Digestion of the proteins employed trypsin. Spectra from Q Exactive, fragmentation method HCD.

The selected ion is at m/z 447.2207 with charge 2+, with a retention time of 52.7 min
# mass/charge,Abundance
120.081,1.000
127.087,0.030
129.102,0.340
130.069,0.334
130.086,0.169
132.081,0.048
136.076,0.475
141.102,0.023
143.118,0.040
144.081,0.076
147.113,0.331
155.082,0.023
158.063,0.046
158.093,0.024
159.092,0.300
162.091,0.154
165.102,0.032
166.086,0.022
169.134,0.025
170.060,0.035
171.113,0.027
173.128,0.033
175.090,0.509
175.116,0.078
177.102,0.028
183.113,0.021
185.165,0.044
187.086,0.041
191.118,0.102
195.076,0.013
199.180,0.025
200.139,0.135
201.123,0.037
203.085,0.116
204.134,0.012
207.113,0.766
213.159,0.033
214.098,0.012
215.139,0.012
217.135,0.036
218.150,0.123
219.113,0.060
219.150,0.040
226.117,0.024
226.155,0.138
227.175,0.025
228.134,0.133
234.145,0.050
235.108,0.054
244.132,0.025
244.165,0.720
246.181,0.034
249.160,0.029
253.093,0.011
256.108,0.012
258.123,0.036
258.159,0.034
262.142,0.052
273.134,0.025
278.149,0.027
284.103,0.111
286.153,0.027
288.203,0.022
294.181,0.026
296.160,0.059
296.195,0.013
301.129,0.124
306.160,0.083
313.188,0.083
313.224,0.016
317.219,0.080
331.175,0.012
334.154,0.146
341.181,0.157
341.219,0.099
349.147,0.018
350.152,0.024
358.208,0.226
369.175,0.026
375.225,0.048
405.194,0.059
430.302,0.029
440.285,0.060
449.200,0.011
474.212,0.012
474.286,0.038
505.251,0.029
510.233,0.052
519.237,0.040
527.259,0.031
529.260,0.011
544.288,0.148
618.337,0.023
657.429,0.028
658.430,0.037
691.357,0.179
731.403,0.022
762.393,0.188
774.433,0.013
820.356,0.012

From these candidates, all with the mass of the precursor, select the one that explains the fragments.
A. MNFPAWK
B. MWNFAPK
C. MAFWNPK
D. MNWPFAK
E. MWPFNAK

C, MAFWNPK. Matches (b and y ions) = 2 for A, 3 for B, 8 for C, 3 for D and 3 for E.

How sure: near certain, 99%
Fragment assignments: 120.081 immonium F, 244.165 y2, 175.090 a2, 129.102 y1-H2O, 147.113 y1, 159.092 immonium W, 358.208 y3, 762.393 y6, 691.357 y5, 130.086 y1-NH3, 341.181 y3-NH3, 544.288 y4, 334.154 internal FW, 226.155 y2-H2O, 301.129 internal WN, 203.085 b2, 191.118 internal AF-CO, 306.160 internal FW-CO, 219.113 internal AF, 405.194 internal AFW, 519.237 internal AFWN, 527.259 y4-NH3, 273.134 internal WN-CO, 350.152 b3